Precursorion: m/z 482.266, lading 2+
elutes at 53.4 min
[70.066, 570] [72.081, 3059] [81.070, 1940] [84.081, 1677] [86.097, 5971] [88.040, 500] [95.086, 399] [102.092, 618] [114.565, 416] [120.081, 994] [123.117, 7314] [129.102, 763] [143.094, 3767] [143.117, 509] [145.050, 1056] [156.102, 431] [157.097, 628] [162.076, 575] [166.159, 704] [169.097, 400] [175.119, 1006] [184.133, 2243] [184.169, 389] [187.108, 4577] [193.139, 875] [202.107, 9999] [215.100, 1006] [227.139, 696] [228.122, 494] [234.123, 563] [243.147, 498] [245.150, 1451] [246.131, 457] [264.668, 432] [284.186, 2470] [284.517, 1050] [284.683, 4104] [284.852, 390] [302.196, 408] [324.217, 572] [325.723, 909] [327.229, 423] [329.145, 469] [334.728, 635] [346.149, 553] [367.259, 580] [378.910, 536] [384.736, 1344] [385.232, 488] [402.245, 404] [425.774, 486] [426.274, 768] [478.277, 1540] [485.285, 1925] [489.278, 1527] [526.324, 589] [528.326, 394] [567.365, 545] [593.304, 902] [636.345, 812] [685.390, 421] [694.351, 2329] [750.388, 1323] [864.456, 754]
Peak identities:
- 175.119: y_1
- 478.277: y_4
- 593.304: y_5
- 694.351: y_6
- 864.456: y_8
- 157.097: b_2
- 129.102: a_2
- 72.081: imm V
- 86.097: imm L/I
- 88.040: imm D
- 120.081: imm F
Ranking:
1. VGITDGFVR - 99%
Modified residues: none; Elemental formula: C43H70N12O13; Monoisotopic mass: 962.5185 Da; Intensity explained: 21%; Cleavages seen: 6 of 8; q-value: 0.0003; Precursor neutral mass: 962.517 Da

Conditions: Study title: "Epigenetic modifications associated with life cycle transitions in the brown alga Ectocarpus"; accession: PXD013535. Organism of origin: Ectocarpus siliculosus. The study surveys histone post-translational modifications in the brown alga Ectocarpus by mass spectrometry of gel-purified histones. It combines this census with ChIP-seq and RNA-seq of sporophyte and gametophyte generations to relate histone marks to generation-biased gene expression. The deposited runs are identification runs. Proteolysis was carried out with trypsin. The instrument was Q Exactive HF-X, and the fragmentation method was HCD.